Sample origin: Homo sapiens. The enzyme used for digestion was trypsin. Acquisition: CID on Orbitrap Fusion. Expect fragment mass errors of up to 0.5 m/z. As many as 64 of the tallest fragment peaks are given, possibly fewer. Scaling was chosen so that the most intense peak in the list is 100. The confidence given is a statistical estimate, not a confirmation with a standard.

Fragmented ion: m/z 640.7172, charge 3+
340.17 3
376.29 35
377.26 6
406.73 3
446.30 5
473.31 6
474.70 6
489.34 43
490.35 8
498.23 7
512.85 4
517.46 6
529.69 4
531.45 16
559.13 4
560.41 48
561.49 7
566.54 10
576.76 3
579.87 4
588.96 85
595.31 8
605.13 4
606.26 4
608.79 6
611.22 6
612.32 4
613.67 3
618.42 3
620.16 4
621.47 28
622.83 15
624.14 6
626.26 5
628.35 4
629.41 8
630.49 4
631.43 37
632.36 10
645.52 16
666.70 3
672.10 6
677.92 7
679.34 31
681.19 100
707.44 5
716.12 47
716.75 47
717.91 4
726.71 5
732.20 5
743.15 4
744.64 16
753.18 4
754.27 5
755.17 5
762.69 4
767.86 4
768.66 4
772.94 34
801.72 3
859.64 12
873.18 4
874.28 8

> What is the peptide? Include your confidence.
[TMT6plex]-AQHLPDGLDLAALK[TMT6plex] - near certain

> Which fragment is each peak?
681.19 [b11^2+], 588.96 [b9^2+], 560.41 [y3], 716.75 [b12^2+], 489.34 [y2], 631.43 [y4], 376.29 [y1], 772.94 [b13^2+], 679.34 [b4], 621.47 [y10^2+], 744.64 [y5], 645.52 [b10^2+], 531.45 [b8^2+], 859.64 [y6], 566.54 [b3], 632.36 [y4 M+1], 490.35 [y2 M+1], 561.49 [y3 M+1], 377.26 [y1 M+1]

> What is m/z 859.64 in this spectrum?
Assignment for m/z 859.64: y6, i.e. the last 6 residues (DLAALK), charge 1+.

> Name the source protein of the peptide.
von Willebrand factor A domain-containing protein 5B2 (VWA5B2, Q8N398), residues 1200 to 1213.

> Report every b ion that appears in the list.
b3, b4, b8, b9, b10, b11, b12 and b13.

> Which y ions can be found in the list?
y1, y2, y3, y4, y5, y6 and y10.